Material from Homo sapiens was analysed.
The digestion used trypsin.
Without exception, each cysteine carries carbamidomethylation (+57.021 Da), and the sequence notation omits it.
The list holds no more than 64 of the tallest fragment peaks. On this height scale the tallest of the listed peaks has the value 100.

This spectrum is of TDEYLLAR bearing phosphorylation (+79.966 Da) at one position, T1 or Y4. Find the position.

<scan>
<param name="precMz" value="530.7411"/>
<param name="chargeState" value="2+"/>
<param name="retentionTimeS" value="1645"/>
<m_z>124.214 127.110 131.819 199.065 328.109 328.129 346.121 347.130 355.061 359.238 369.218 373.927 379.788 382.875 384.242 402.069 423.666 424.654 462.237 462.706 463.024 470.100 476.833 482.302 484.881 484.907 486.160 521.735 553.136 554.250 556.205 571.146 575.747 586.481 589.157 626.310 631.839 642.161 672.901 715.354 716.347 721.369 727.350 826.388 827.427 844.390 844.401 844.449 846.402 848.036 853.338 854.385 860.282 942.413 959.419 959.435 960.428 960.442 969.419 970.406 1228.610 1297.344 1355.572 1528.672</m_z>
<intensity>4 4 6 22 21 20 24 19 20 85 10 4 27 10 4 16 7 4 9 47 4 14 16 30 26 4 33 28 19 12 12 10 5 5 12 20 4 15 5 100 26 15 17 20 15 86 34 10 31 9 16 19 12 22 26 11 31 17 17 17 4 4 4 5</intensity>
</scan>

Ion(s) y5 at 715.354, y6 at 844.401 and y7 at 959.419: match for Y4, no match for T1. Modified at Y4: TDEY(ph)LLAR.

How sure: 0.99
Marked peaks:
| m/z | ion |
|---|---|
| 359.238 | y3 |
| 715.354 | y5 |
| 844.401 | y6 |
| 959.419 | y7 |
| 346.121 | b3 |
| 589.157 | b4 |
| 826.388 | y6-H2O |
| 942.413 | y7-NH3 |
| 328.109 | b3-H2O |
| 571.146 | b4-H2O |
| 521.735 | prec-H2O++ |
| 486.160 | internal-EY(ph)L |
| 960.428 | y7 13C |